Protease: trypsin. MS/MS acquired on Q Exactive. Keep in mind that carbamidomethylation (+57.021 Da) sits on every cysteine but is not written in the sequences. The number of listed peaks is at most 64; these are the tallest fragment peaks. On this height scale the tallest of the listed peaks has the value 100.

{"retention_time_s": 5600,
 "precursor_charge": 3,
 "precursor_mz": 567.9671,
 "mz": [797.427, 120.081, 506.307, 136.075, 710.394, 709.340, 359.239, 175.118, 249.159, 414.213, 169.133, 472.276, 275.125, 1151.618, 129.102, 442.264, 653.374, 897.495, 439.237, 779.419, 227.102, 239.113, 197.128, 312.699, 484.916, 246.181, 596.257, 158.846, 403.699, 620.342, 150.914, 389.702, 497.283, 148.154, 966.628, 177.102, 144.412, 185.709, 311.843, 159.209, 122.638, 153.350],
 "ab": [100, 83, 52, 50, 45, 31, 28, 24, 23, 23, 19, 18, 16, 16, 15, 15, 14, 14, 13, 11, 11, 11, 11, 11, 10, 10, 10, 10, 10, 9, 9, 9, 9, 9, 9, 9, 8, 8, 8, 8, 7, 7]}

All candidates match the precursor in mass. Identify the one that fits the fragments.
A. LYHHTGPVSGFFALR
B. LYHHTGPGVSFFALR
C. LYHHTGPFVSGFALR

(A)

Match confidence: confident
Peak identities: 175.118 = y1, 359.239 = y3, 506.307 = y4, 653.374 = y5, 710.394 = y6, 797.427 = y7, 497.283 = y9 2+, 1151.618 = y11, 414.213 = b3, 709.340 = b6, 403.699 = b7 2+, 779.419 = y7-H2O, 249.159 = a2, 169.133 = int PV-CO, 197.128 = int PV, 239.113 = int HT, 275.125 = int HH, 120.081 = imm F, 136.075 = imm Y